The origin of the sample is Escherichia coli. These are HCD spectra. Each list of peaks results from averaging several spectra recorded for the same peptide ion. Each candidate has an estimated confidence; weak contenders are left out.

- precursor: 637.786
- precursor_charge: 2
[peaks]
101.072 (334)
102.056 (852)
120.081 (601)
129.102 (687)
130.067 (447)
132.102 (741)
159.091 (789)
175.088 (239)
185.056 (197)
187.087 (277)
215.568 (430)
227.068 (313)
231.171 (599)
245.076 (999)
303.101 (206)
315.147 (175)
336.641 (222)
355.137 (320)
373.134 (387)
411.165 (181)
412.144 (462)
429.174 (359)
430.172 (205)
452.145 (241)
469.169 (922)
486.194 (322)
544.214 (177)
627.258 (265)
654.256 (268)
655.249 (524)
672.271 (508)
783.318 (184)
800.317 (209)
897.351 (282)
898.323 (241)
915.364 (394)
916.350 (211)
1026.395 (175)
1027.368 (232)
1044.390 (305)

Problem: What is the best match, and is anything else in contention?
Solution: QGDQGWQDEVL (confidence 99%)

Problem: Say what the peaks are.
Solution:
mz,ion
101.072,a1+
102.056,Imm-E
132.102,y1+
159.091,Imm-W
227.068,int. DE-H2O
231.171,y2+
245.076,int. DE
315.147,int. WQ
373.134,int. QDE
411.165,b4-H2O+
412.144,b4-NH3+
429.174,b4+
430.172,int. WQD
469.169,b5-NH3+
486.194,b5+
654.256,b6-H2O+
655.249,b6-NH3+
672.271,b6+
783.318,b7-NH3+
800.317,b7+
897.351,b8-H2O+
898.323,b8-NH3+
915.364,b8+
1026.395,b9-H2O+
1027.368,b9-NH3+
1044.390,b9+

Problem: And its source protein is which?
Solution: Uncharacterized lipoprotein YbjP (ybjP, P75818), residues 127 to 137.

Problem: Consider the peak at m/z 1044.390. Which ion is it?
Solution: The ion at m/z 1044.390 is b9+, corresponding to the first 9 residues (QGDQGWQDE), charge 1+.

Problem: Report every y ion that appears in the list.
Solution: y1 and y2.